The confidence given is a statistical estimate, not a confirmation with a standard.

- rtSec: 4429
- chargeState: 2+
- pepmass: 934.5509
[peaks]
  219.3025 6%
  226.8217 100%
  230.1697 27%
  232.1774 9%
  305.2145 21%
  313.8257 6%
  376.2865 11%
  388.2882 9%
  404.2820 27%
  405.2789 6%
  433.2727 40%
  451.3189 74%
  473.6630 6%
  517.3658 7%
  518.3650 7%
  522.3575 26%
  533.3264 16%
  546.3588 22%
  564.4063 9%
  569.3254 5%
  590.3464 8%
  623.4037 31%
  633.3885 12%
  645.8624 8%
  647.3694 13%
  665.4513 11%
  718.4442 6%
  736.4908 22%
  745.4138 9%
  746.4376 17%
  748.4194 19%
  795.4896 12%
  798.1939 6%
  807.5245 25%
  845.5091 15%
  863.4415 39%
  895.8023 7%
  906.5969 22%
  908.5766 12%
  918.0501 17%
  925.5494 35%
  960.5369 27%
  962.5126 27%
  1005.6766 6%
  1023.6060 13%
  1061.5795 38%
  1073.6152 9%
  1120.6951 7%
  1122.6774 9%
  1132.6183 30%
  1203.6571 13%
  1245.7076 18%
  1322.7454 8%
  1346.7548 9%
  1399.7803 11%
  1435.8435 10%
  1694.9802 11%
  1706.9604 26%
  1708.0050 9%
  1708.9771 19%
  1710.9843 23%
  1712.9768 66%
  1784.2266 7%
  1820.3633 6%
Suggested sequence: [TMTpro]-QISDDVVALTAK[TMTpro], firm
Modifications: a TMTpro tag on the N-terminus and a TMTpro tag on K12
Calculated mass: 1867.0912 Da
Precursor error: -2.1 ppm
Intensity explained: 48%
Backbone bonds with an ion: 11 of 11
Order not shown by the fragments: none
Fragment assignments:
y1 451.3189
y2 522.3575
y3 623.4037
y4 736.4908
y5 807.5245
y6 906.5969
y7 1005.6766
y8 1120.6951
y10 1322.7454
y11 1435.8435
b1 433.2727
b2 546.3588
b3 633.3885
b4 748.4194
b5 863.4415
b6 962.5126
b7 1061.5795
b8 1132.6183
b9 1245.7076
b10 1346.7548
b11-H2O 1399.7803
a1 405.2789
a2 518.3650
p-H2O 2+ 925.5494
tag ion 305.2145

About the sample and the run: The proteins underwent trypsin digestion. Instrument: Orbitrap Fusion Lumos.